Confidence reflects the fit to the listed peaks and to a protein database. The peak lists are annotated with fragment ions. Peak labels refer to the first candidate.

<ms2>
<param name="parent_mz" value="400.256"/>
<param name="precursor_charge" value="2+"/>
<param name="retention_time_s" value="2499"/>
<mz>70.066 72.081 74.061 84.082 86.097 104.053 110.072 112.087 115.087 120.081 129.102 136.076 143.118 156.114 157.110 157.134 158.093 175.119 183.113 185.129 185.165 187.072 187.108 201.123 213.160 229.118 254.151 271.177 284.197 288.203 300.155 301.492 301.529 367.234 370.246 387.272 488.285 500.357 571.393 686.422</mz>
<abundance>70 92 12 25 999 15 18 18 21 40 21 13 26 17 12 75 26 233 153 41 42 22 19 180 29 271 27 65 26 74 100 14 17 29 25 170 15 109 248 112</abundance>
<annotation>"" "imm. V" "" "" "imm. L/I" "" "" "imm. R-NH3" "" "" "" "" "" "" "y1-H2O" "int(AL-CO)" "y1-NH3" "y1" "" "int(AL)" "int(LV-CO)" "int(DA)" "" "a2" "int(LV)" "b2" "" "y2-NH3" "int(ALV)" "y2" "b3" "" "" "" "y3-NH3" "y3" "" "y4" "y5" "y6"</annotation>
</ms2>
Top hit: LDALVLR (0.99)
Formula: C36H66N10O10
Calculated monoisotopic mass: 798.4963 Da
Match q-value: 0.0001
Measured neutral mass: 798.497 Da
Stretches of unproven order: none

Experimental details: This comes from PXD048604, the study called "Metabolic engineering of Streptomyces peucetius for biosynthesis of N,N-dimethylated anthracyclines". The sample was sourced from Streptomyces peucetius subsp. caesius. The protease here was trypsin. Fragmentation by HCD; spectra measured on Q Exactive HF.